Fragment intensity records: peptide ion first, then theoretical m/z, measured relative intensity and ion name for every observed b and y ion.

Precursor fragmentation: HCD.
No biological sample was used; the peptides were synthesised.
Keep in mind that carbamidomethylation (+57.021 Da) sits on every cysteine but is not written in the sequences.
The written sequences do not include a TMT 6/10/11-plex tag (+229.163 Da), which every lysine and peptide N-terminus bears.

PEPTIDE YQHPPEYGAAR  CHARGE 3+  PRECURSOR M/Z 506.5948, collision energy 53
175.119 39 y1
246.156 5 y2
317.193 3 y3
329.679 2 b3++
374.215 15 y4
382.190 2 y7++
393.234 100 b1
521.292 64 b2
537.278 32 y5
658.351 8 b3
666.321 17 y6
763.373 17 y7
860.426 3 y8

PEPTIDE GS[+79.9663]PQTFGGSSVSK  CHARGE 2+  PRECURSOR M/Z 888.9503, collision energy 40
287.192 88 b1
376.276 91 y1
454.190 28 b2
463.308 100 y2
562.376 33 y3
649.408 35 y4
736.440 20 y5
793.462 20 y6
850.483 53 y7
997.552 37 y8
1098.599 22 y9
1226.658 8 y10
1323.711 25 y11

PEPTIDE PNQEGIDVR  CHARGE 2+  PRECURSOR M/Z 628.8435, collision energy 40
175.119 22 y1
274.187 100 y2
441.266 5 b2
559.320 3 y5
569.324 3 b3
698.367 4 b4
755.389 5 b5
868.473 1 b6
983.500 10 b7

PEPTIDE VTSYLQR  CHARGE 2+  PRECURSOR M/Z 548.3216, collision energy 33
175.119 100 y1
303.178 7 y2
329.239 47 b1
416.262 4 y3
430.286 11 b2
517.318 30 b3
579.325 5 y4
666.357 9 y5
680.382 79 b4
767.405 51 y6
793.466 58 b5
921.524 35 b6

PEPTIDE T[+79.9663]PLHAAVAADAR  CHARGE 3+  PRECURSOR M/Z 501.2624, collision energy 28
175.119 5 y1
246.156 100 y2
301.666 1 y6++
361.183 2 y3
379.694 81 b4++
411.184 23 b1
415.212 56 b5++
432.220 10 y4
441.233 22 y9++
450.731 74 b6++
500.265 36 b7++
503.257 34 y5
508.237 1 b2
535.784 16 b8++
546.301 13 y11++
571.302 5 b9++
602.326 28 y6
621.321 27 b3
628.816 44 b10++
664.334 1 b11++
673.363 39 y7
744.400 37 y8
758.380 3 b4
881.459 1 y9

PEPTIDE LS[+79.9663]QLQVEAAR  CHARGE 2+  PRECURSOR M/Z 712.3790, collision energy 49
175.119 100 y1
246.156 14 y2
317.193 49 y3
337.185 1 y6++
343.254 42 b1
446.236 10 y4
545.304 9 y5
638.311 4 b3
673.363 6 y6
751.395 4 b4
786.447 5 y7
914.505 4 y8

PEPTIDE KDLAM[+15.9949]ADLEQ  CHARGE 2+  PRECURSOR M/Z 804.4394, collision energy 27
147.076 11 y1
276.119 5 y2
389.203 3 y3
517.309 6 b5++
552.828 6 b6++
575.267 1 y5
587.428 3 b1
610.341 67 b7++
666.883 42 b8++
702.455 10 b2
731.405 100 b9++
815.539 2 b3
886.576 4 b4
906.424 1 y8
1033.612 1 b5
1104.649 1 b6
1219.676 2 b7
1332.760 3 b8
1461.802 2 b9

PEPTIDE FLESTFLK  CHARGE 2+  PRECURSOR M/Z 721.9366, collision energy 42
376.276 82 y1
377.239 100 b1
489.360 38 y2
490.323 36 b2
619.365 44 b3
636.428 22 y3
706.397 24 b4
737.476 11 y4
807.445 22 b5
824.508 20 y5
953.551 10 y6
954.513 16 b6
1066.635 8 y7
1067.597 11 b7

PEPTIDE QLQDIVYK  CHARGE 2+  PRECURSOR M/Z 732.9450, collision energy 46
358.229 97 b1
376.276 33 y1
471.313 27 b2
539.339 34 y2
599.371 16 b3
638.407 14 y3
714.398 100 b4
751.492 7 y4
827.482 12 b5
866.518 3 y5
926.551 3 b6
994.577 1 y6
1107.661 1 y7

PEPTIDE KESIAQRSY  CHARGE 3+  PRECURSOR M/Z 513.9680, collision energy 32
182.081 43 y1
269.113 29 y2
294.218 23 b1++
358.739 57 b2++
402.255 52 b3++
458.797 76 b4++
494.316 100 b5++
553.273 7 y4
558.345 87 b6++
624.310 39 y5
737.394 23 y6
824.426 63 y7
953.469 31 y8

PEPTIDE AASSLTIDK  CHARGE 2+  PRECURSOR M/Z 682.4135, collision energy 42
301.207 36 b1
372.244 23 b2
376.276 100 y1
459.276 22 b3
491.303 21 y2
546.308 31 b4
604.387 13 y3
659.393 22 b5
705.434 16 y4
760.440 23 b6
818.518 5 y5
905.551 9 y6
988.551 17 b8

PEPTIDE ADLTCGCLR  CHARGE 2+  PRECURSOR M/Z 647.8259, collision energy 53
175.119 48 y1
288.203 7 y2
301.207 20 b1
416.234 100 b2
448.234 2 y3
505.255 3 y4
529.318 19 b3
630.366 6 b4
790.397 1 b5
879.418 1 y7